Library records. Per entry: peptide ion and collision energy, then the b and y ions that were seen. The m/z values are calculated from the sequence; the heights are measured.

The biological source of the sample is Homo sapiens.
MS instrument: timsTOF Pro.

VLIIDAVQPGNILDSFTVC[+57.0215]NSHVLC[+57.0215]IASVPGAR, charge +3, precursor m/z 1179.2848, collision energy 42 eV
	439.328 [0.08] "b4"
	554.355 [0.22] "b5"
	625.392 [0.33] "b6"
	640.351 [0.66] "y12^2"
	724.460 [1.00] "b7"
	852.519 [0.47] "b8"
	1006.593 [0.32] "b10"
	1294.141 [0.09] "y24^2"
	1342.668 [0.52] "y25^2"
	1406.697 [0.34] "y26^2"
	1456.231 [0.36] "y27^2"

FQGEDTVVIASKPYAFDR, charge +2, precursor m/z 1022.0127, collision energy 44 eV
	462.198 [1.00] "b4"
	508.251 [0.37] "y4"
	577.225 [0.52] "b5"
	768.367 [0.78] "y6"
	777.341 [0.57] "b7"
	876.410 [0.82] "b8"
	896.462 [0.50] "y7"
	983.495 [0.30] "y8"
	989.494 [0.73] "b9"
	1054.532 [0.17] "y9"
	1060.531 [0.50] "b10"
	1167.616 [0.43] "y10"
	1266.684 [0.17] "y11"
	1275.658 [0.33] "b12"

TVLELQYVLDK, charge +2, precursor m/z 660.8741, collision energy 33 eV
	443.250 [0.41] "b4"
	556.334 [0.33] "b5"
	637.356 [0.67] "y5"
	765.414 [0.33] "y6"
	847.456 [0.15] "b7"
	878.498 [0.31] "y7"
	1007.541 [1.00] "y8"
	1120.625 [0.57] "y9"
	1219.693 [0.69] "y10"

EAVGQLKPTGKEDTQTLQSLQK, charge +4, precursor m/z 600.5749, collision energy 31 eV
	473.272 [0.37] "y8^2"
	475.287 [0.92] "y4"
	485.235 [0.61] "b5"
	603.346 [0.88] "y5"
	716.430 [0.48] "y6"
	788.912 [1.00] "y14^2"
	817.478 [0.65] "y7"
	837.439 [0.41] "y15^2"
	901.486 [0.49] "y16^2"
	1161.611 [0.37] "y10"

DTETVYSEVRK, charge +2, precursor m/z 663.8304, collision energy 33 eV
	217.082 [0.07] "b2"
	303.214 [0.09] "y2"
	346.124 [0.15] "b3"
	402.282 [0.31] "y3"
	447.172 [0.58] "b4"
	531.325 [0.17] "y4"
	546.241 [0.16] "b5"
	618.357 [0.59] "y5"
	709.304 [0.02] "b6"
	781.420 [1.00] "y6"
	796.336 [0.02] "b7"
	880.489 [0.31] "y7"
	981.536 [0.28] "y8"
	1110.579 [0.21] "y9"
	1180.548 [0.02] "b10"
	1211.627 [0.05] "y10"

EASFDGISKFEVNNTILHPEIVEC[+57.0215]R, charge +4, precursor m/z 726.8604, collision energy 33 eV
	201.087 [0.42] "b2"
	288.119 [0.19] "b3"
	335.150 [0.16] "y2"
	451.724 [0.38] "y7^2"
	520.253 [0.37] "y8^2"
	576.795 [0.36] "y9^2"
	633.337 [0.67] "y10^2"
	676.345 [0.31] "y5"
	683.861 [0.18] "y11^2"
	720.320 [0.20] "b7"
	740.882 [0.42] "y12^2"
	797.904 [0.35] "y13^2"
	805.387 [0.06] "y6"
	847.438 [0.31] "y14^2"
	902.440 [1.00] "y7"
	911.959 [0.35] "y15^2"
	933.468 [0.47] "b17^2"
	985.494 [0.25] "y16^2"
	1039.499 [0.19] "y8"
	1152.583 [0.06] "y9"
	1211.558 [0.07] "b11"
	1265.667 [0.06] "y10"
	1424.669 [0.25] "b13"